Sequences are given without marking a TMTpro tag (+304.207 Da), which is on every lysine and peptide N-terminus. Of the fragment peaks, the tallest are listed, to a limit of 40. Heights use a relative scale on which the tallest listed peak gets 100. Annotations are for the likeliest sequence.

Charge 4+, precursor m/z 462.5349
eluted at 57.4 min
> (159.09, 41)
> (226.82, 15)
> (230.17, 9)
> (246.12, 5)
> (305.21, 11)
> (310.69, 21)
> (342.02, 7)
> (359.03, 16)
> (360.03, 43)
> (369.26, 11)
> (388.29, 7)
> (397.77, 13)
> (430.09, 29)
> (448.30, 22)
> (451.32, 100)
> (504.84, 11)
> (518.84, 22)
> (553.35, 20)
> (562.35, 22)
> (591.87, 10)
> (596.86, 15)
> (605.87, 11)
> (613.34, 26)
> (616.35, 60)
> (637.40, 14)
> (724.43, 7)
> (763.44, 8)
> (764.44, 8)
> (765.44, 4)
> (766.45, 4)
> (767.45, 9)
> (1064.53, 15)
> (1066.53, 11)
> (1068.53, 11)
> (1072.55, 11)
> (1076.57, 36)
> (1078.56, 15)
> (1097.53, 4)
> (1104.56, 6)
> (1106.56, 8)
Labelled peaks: 451.32 [y1+ +K] | 637.40 [y2+ +W] | 724.43 [y3+ +S] | 369.26 [b1++ +K] | 397.77 [b2++ +G] | 518.84 [b4++ +EI] | 562.35 [b5++ +S] | 605.87 [b6++ +S] | 310.69 [y2-NH3++] | 553.35 [b5-H2O++] | 596.86 [b6-H2O++] | 159.09 [immonium W] | 305.21 [whole tag]
Ranking: {"KGEISSWK": "99%"}
PTMs: only the fixed ones
Molecular formula: C66[13C]21H142N14[15N]6O22
Theoretical neutral mass: 1846.1134 Da
Precursor error: -1.6 ppm
Bond coverage: 6 of 7
Source protein: 2-methylcitrate dehydratase (Bd2500, Q6MKA6)
Residues: 210-217
Precursor neutral mass: 1846.110 Da
Stretches of unproven order: E3-I4

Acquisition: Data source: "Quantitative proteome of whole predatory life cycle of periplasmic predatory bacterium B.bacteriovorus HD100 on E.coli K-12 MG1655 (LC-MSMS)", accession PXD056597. In terms of species, the sample is from Bdellovibrio bacteriovorus HD100. Recorded for this sample: strain: HD100 and K-12 MG1655; material: cell pellet; genotype: wild type; medium: Ca/HEPES buffer. Enzyme used for proteolysis: trypsin. Data were collected on Orbitrap Fusion Lumos.